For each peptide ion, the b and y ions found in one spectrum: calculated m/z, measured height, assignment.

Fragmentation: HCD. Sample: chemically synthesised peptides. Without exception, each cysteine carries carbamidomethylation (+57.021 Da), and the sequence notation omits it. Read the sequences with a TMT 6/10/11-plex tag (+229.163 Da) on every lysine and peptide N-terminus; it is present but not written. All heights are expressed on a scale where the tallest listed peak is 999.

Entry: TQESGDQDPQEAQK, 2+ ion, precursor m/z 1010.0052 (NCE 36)
331.218=100 b1+
376.276=200 y1+
459.276=90 b2+
504.334=140 y2+
575.371=220 y3+
588.319=160 b3+
675.351=30 b4+
704.414=110 y4+
847.399=290 b6+
929.525=999 y6+
975.458=80 b7+
1090.485=829 b8+
1172.611=50 y8+
1315.596=40 b10+
1431.691=80 y11+
1444.639=90 b11+
1515.676=30 b12+
1643.735=40 b13+

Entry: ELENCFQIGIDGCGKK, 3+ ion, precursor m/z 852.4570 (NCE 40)
359.213=989 b1+
376.276=999 y1+
395.781=60 y3++
472.297=619 b2+
475.797=70 y4++
504.307=809 y5++
561.821=130 y6++
601.339=799 b3+
618.363=120 y7++
646.873=170 y8++
703.416=140 y9++
715.382=699 b4+
733.534=80 y2+
767.445=40 y10++
790.555=200 y3+
875.413=869 b5+
950.586=80 y4+
1007.607=589 y5+
1022.481=430 b6+
1122.634=410 y6+
1150.540=579 b7+
1235.718=100 y7+
1263.624=110 b8+
1292.740=460 y8+
1320.646=70 b9+
1405.824=130 y9+

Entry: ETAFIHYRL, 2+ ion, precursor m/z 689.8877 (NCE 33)
288.203=190 y2+
359.213=529 b1+
451.266=250 y3+
460.260=180 b2+
464.758=519 b6++
531.298=150 b3+
546.290=200 b7++
588.325=190 y4+
624.340=999 b8++
678.366=410 b4+
791.450=569 b5+
848.478=230 y6+
928.509=340 b6+
1020.562=400 y8+
1091.572=140 b7+

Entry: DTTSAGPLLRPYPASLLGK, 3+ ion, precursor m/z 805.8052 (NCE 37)
345.197=669 b1+
376.276=999 y1+
433.297=629 y2+
446.245=190 b2+
457.797=80 y7++
546.381=340 y3+
547.292=170 b3+
621.356=659 b10++
634.325=220 b4+
659.465=90 y4+
665.906=90 y10++
669.883=140 b11++
705.362=360 b5+
746.497=190 y5+
751.414=110 b12++
762.383=639 b6+
827.516=160 y13++
835.459=110 b14++
856.027=250 y14++
859.436=50 b7+
878.975=190 b15++
914.587=659 y7+
935.062=290 y16++
935.517=360 b16++
972.520=390 b8+
985.585=250 y17++
992.059=220 b17++
1020.570=150 b18++
1036.109=689 y18++
1077.651=70 y8+
1085.604=190 b9+
1174.703=649 y9+

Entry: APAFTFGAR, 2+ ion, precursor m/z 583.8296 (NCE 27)
175.119=260 y1+
301.207=999 b1+
303.178=20 y3+
433.730=40 y8++
450.246=20 y4+
469.297=40 b3+
551.294=20 y5+
616.366=90 b4+
698.362=20 y6+
717.413=110 b5+
769.399=20 y7+
864.482=60 b6+
866.452=579 y8+
921.503=40 b7+
992.540=90 b8+